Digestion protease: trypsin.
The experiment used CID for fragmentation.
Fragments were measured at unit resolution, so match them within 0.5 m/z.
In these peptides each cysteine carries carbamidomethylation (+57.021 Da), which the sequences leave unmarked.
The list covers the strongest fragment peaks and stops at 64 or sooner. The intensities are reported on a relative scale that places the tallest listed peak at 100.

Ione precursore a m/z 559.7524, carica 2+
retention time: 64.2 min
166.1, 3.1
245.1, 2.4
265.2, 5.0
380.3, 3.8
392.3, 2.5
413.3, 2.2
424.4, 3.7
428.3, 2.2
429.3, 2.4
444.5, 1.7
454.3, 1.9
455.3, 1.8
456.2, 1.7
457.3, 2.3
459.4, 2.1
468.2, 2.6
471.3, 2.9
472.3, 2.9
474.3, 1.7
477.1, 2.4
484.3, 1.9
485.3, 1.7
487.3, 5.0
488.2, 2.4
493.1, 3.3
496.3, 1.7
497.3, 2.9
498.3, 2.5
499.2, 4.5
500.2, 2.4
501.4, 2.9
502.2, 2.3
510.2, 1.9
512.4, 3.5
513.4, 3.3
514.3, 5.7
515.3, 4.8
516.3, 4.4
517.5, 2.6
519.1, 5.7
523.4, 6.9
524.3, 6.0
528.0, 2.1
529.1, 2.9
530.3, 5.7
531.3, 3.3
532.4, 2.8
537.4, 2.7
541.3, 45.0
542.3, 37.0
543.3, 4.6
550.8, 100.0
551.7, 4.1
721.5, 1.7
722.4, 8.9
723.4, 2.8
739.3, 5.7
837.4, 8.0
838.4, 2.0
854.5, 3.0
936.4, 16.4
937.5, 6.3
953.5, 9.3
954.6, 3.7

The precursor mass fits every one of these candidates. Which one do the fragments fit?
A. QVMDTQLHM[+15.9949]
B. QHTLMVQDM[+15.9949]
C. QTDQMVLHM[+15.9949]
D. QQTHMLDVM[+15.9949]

Which one? D, QQTHMLDVM[+15.9949]. Matched b and y ions stand at 5 for A, 4 for B, 4 for C and 8 for D.

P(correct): 0.95
Annotated peaks: 166.1 [y1]; 265.2 [y2]; 380.3 [y3]; 550.8 [precursor-18^2]; 722.4 [b6-17]; 723.4 [b6-17 13C]; 739.3 [b6]; 837.4 [b7-17]; 838.4 [b7-17 13C]; 854.5 [b7]; 936.4 [b8-17]; 937.5 [b8-17 13C]; 953.5 [b8]; 954.6 [b8 13C]